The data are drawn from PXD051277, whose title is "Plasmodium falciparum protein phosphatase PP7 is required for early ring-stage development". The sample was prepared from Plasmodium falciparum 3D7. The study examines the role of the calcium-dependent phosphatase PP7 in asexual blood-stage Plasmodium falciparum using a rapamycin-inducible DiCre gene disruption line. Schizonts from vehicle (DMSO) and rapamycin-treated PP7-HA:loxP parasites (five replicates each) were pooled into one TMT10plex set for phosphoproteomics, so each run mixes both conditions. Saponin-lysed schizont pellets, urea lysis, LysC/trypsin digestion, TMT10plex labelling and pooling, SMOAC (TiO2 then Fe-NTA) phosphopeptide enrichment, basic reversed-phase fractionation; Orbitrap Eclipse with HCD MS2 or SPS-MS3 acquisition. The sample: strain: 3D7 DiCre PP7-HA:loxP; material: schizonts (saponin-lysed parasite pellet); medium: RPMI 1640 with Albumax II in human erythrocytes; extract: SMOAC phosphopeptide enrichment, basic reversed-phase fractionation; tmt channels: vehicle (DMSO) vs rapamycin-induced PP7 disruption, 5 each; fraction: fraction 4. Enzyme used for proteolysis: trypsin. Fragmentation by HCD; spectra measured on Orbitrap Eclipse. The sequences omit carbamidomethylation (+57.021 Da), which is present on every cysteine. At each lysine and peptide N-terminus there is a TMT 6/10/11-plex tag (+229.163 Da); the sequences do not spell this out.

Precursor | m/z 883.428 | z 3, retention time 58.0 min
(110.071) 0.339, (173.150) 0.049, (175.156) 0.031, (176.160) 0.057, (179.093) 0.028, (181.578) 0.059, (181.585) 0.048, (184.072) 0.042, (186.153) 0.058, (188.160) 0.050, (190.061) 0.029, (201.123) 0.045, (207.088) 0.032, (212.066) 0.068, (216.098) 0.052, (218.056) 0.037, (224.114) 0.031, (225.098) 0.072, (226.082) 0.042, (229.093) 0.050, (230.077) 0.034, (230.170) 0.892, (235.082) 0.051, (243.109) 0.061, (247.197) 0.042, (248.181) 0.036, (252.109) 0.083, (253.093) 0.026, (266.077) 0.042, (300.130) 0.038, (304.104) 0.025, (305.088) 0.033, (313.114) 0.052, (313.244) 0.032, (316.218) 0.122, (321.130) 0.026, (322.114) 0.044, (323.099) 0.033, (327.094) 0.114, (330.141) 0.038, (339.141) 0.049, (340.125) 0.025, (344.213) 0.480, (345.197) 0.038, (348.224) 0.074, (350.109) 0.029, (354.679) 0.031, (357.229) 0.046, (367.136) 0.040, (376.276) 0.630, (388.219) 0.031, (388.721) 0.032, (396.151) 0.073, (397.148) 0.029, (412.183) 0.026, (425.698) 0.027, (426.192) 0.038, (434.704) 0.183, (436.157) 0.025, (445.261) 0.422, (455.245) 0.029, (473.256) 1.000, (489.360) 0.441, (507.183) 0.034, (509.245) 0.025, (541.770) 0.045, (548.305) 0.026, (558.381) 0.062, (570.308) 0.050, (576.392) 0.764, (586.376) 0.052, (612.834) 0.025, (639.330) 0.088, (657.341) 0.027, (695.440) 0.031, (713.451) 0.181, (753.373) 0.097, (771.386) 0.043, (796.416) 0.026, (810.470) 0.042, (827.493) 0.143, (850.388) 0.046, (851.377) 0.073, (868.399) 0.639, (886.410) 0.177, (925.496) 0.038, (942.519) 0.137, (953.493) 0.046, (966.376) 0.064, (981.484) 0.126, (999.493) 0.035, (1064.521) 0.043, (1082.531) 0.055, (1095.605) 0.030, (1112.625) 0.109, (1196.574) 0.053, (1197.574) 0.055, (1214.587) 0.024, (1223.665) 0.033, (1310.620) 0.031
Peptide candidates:
1. NEPS(ph)NDITNNQGIDNHSLK (80%)
2. NEPSNDIT(ph)NNQGIDNHSLK (15%)
Positional isomers that this scan does not fully resolve.
Protein: Ribonuclease, putative (PF3D7_0615400, C6KSZ5); Residues: 376-394; Protein's organism: Plasmodium falciparum; Precursor neutral mass: 2647.262 Da
Peak identities for the leading candidate: {"Imm-H": 110.071, "internal SL": 201.123, "internal HS-H2O": 207.088, "internal TN": 216.098, "internal NH-CO": 224.114, "internal HS": 225.098, "internal NN": 229.093, "internal ND": 230.077, "cleaved tag": 230.170, "internal NQ": 243.109, "internal NH": 252.109, "internal NQG": 300.130, "a1+": 316.218, "internal NHS-H2O": 321.130, "internal TNN": 330.141, "internal NHS": 339.141, "b1+": 344.213, "y4-H2O++": 348.224, "y4++": 357.229, "internal DNH": 367.136, "y1+": 376.276, "a2+": 445.261, "b2-H2O+": 455.245, "b2+": 473.256, "y2+": 489.360, "y8-NH3++": 548.305, "y3-H2O+": 558.381, "b3+": 570.308, "y3+": 576.392, "b4-H3PO4+": 639.330, "y4-H2O+": 695.440, "y4+": 713.451, "b5-H3PO4+": 753.373, "y5-NH3+": 810.470, "y5+": 827.493, "b6-H3PO4+": 868.399, "y6-NH3+": 925.496, "y6+": 942.519, "b6+": 966.376, "b7-H3PO4+": 981.484, "b8-H3PO4+": 1082.531, "y8-NH3+": 1095.605, "y8+": 1112.625, "b9-H3PO4+": 1196.574, "b9-H3PO4+ iso1": 1197.574, "y9-NH3+": 1223.665, "b10-H3PO4+": 1310.620}